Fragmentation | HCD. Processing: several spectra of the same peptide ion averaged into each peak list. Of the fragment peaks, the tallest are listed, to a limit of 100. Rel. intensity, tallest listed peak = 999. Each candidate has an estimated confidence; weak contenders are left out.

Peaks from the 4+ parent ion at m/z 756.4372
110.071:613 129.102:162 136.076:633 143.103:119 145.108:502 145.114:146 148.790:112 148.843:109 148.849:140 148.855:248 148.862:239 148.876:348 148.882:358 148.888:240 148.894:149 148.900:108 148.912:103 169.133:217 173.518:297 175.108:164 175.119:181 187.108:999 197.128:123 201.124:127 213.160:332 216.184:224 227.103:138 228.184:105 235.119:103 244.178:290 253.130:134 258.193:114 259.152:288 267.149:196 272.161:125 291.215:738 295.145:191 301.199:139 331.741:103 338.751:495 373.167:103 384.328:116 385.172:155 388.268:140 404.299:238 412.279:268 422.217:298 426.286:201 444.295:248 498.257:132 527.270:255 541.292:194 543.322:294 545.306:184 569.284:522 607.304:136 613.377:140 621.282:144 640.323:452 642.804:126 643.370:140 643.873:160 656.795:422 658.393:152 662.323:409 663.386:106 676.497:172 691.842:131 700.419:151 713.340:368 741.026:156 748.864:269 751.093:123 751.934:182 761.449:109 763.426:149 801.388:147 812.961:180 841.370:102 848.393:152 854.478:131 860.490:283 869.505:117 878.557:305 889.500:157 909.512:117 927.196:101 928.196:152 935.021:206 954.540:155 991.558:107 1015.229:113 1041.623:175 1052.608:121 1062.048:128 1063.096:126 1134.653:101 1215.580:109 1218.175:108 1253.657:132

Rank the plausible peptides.
[+144.1021]-VLSPVDSGNK[+144.1021]LVAEGNLYSDK[+144.1021]IK[+144.1021] 0.99

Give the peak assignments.
Imm-Y 136.076 | tag ion 145.108 | a1 216.184 | b1 244.178 | y1 291.215 | y3++ 338.751 | y2 404.299 | b3-H2O 426.286 | b3 444.295 | b10++ 643.370 | b10++ isotope 643.873 | y9++ 663.386 | y3 676.497 | parent-H2O++++ 751.934 | y11++ 763.426 | y12++ 812.961 | y20+++ 860.490 | y13++ 869.505 | y5 878.557 | y21+++ 889.500 | y22+++ 927.196 | b16++ 935.021 | b17++ 991.558 | y6 1041.623 | y17++ 1134.653